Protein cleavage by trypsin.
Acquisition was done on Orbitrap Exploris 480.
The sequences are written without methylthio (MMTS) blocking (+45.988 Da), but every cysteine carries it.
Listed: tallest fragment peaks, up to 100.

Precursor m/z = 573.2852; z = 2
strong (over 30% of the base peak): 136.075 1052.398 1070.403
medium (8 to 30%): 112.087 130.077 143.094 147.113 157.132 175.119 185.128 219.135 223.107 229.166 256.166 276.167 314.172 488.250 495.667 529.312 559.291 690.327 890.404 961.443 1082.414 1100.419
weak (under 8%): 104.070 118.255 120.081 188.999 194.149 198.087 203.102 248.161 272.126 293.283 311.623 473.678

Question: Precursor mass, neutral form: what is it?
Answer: Result 1144.556 Da; calc: (m/z − 1.00728) × 2.

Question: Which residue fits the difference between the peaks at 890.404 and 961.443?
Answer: The step is 71.039; alanine (A) has residue mass 71.037 and matches it.

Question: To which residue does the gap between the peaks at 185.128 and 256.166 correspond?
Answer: Subtraction gives 71.038, which matches the residue mass of alanine (A) (71.037).

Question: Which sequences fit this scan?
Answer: ALAAEMAPDTR 99%

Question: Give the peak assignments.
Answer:
ion	m/z
y1	175.12
y2	276.17
y4	488.25
y5	559.29
y6	690.33
y8	890.40
y9	961.44
b2	185.13
b3	256.17
a2	157.13
internal AAE	272.13
immonium R-NH3	112.09